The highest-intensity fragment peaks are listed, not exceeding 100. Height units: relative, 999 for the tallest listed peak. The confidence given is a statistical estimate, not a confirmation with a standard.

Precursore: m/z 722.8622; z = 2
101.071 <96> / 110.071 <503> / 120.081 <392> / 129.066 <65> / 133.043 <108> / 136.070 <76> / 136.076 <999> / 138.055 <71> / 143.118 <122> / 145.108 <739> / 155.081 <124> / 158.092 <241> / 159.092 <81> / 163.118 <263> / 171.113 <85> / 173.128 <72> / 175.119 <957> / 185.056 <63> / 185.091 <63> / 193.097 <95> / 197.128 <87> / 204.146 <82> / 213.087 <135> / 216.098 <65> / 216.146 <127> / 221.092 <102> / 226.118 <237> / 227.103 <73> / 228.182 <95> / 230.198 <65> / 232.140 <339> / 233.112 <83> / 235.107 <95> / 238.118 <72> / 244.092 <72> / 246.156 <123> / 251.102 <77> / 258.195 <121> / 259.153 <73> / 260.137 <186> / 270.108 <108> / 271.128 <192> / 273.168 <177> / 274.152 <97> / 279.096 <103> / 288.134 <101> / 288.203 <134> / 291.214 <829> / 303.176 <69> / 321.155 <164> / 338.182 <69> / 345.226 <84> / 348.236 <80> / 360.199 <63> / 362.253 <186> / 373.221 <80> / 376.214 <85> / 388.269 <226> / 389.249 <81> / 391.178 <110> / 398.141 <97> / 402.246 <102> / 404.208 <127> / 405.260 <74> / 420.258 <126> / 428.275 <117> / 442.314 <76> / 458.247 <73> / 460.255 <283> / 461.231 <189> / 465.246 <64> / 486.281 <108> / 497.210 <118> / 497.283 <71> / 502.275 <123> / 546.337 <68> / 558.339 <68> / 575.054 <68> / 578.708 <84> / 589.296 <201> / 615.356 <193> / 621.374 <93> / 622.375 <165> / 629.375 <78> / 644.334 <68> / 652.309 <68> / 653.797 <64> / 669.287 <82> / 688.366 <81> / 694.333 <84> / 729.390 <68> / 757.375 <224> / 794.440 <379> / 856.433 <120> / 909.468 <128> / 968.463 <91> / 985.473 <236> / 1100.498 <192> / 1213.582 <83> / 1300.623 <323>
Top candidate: [iTRAQ4plex]-SIDEVSFYANR 99%
PTMs: an iTRAQ 4-plex tag on the N-terminus
Chemical formula: C61[13C]3H97N16[15N]O21
Calculated monoisotopic mass: 1443.7116 Da
Error: -1.2 ppm
Bonds covered: 7 of 10
Organism: Mus musculus
Peptide ends: one end was not made by the enzyme
Fragment annotation: 136.076: immonium Y, 175.119: y_1, 145.108: whole tag, 120.081: immonium F, 232.140: b_1, 460.255: b_3, 158.092: y_1-NH3, 985.473: y_8, 757.375: y_6, 589.296: b_4, 1100.498: y_9, 856.433: y_7, 968.463: y_8-NH3, 345.226: b_2, 1213.582: y_10, 204.146: a_1, 688.366: b_5, 360.199: y_3

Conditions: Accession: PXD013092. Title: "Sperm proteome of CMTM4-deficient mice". Sampled organism(s): Mus musculus. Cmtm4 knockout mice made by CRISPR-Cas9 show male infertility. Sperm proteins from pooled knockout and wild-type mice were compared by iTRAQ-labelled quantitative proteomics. Conditions of this sample: material: sperm; itraq mix: Cmtm4 knockout and wild type. Enzyme: trypsin. The experiment used Q Exactive as its mass spectrometer.